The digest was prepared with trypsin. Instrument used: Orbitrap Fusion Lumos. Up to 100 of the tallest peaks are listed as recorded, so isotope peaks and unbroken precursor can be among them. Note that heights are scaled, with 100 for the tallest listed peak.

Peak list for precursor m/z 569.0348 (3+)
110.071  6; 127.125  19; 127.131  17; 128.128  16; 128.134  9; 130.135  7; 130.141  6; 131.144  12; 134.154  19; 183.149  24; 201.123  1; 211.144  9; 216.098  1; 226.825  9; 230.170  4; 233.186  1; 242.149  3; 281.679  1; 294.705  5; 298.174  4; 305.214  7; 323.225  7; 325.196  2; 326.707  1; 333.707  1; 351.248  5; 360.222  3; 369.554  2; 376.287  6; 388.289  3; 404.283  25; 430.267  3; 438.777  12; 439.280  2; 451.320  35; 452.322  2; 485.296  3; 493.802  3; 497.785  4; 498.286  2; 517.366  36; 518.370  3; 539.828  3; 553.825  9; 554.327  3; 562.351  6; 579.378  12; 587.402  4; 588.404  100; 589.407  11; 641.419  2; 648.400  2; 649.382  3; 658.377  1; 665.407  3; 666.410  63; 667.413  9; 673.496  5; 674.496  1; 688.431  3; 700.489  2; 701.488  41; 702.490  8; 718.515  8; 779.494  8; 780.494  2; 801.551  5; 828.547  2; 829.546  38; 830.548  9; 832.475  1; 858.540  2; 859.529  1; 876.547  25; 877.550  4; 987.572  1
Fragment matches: 451.320 y1 | 579.378 y2 | 666.410 y3 | 333.707 y3²⁺ | 779.494 y4 | 876.547 y5 | 438.777 y5²⁺ | 404.283 b1 | 517.366 b2 | 588.404 b3 | 701.488 b4 | 829.546 b5 | 562.351 y2-NH3 | 281.679 y2-NH3²⁺ | 648.400 y3-H2O | 649.382 y3-NH3 | 325.196 y3-NH3²⁺ | 858.540 y5-H2O | 430.267 y5-NH3²⁺ | 987.572 y6-NH3 | 493.802 y6-H2O²⁺ | 376.287 a1 | 673.496 a4 | 801.551 a5 | 183.149 int(PI-CO) | 201.123 int(IS) | 211.144 int(PI) | 216.098 int(SQ) | 242.149 int(LQ) | 298.174 int(PIS) | 305.214 whole tag | 127.125 reporter | 127.131 reporter | 128.128 reporter | 128.134 reporter | 130.135 reporter | 130.141 reporter | 131.144 reporter | 134.154 reporter | 439.280 y5²⁺ 13C | 452.322 y1 13C | 518.370 b2 13C | 589.407 b3 13C | 667.413 y3 13C | 674.496 a4 13C | 702.490 b4 13C | 780.494 y4 13C | 830.548 b5 13C | 877.550 y5 13C
Sequence: (+304.21)-VIALQPISQK(+304.21) (firm, 99%)
Chemical formula: C66[13C]14H139N15[15N]4O20 | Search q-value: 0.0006